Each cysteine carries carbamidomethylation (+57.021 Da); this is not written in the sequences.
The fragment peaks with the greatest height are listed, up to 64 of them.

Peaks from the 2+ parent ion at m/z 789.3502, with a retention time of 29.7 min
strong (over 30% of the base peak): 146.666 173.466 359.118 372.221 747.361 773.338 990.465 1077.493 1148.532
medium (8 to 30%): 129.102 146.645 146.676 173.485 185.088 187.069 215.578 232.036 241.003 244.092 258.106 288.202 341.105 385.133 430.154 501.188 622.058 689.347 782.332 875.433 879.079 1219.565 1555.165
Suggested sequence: GDADAASDSVESTPQK
Posterior probability: 0.99
Competing matches: n/a
Calculated monoisotopic mass: 1576.6853 Da; Precursor mass error: +0.4 ppm; Explained intensity: 56%; Backbone bonds with an ion: 8 of 15; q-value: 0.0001; Protein match: Sister chromatid cohesion PDS5-like protein (H4Q32_013282, A0ABQ8M2E9); Position in protein: 1289-1304; Organism: Labeo rohita
Marked peaks: y(3) = 372.22 | y(10) = 1077.49 | y(11) = 1148.53 | y(9) = 990.47 | b(4) = 359.12 | y(12) = 1219.57 | y(6) = 689.35 | internal ADA = 258.11 | internal DA = 187.07 | b(3) = 244.09 | b(5) = 430.15 | b(6) = 501.19 | y(8) = 875.43 | b(4)-H2O = 341.11 | y(1)-H2O = 129.10

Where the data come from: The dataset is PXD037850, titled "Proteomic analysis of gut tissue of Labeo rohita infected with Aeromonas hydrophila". The sample material stems from Labeo rohita. Sample conditions: material: intestine tissue; treatment: vehicle (PBS injection); time: 48 hours post infection. Protease used: trypsin. Fragment spectra were generated by HCD and measured on Orbitrap Fusion.